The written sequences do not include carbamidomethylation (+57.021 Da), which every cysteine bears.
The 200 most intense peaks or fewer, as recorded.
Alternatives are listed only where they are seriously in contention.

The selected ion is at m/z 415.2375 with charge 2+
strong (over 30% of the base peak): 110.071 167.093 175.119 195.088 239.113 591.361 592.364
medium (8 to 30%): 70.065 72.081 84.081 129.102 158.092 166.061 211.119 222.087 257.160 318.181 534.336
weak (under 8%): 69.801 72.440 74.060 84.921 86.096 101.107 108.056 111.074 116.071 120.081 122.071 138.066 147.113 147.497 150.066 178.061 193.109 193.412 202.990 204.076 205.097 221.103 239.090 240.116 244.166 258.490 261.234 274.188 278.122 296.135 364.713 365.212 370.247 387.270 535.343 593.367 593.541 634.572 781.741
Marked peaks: immonium V = 72.081; a1 = 74.060; immonium L/I = 86.096; immonium H = 110.071; immonium H isotope = 111.074; immonium F = 120.081; y1-17 = 158.092; internal-HG-28 = 167.093; y1 = 175.119; internal-HG = 195.088; internal-GF = 205.097; a2 = 211.119; b2-18 = 221.103; b2 = 239.113; b2 isotope = 240.116; y2-17 = 257.160; y2 = 274.188; b3-18 = 278.122; b3 = 296.135; internal-GFL = 318.181; y6^2 = 364.713; y6^2 isotope = 365.212; y3-17 = 370.247; y3 = 387.270; y4 = 534.336; y4 isotope = 535.343; y5 = 591.361; y5 isotope = 592.364; y5 2nd isotope = 593.367
Hits:
1) THGFLVR (confidence 0.99)
PTMs: none | Share of listed intensity explained: 80% | Bond coverage: 6 of 6 | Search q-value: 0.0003 | From protein: Large ribosomal subunit protein bL34 (rpmH, P66246) | Location: 15-21 | Taxon: Helicobacter pylori | Observed mass: 828.460 Da | Stretches of unproven order: none

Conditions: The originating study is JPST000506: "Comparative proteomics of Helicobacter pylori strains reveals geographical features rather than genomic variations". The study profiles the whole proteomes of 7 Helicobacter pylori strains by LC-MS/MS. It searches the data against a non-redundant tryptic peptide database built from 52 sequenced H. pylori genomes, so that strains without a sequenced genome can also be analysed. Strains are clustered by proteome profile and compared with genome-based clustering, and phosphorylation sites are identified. Recorded for this sample: organism: Helicobacter pylori. The enzyme used for digestion was trypsin.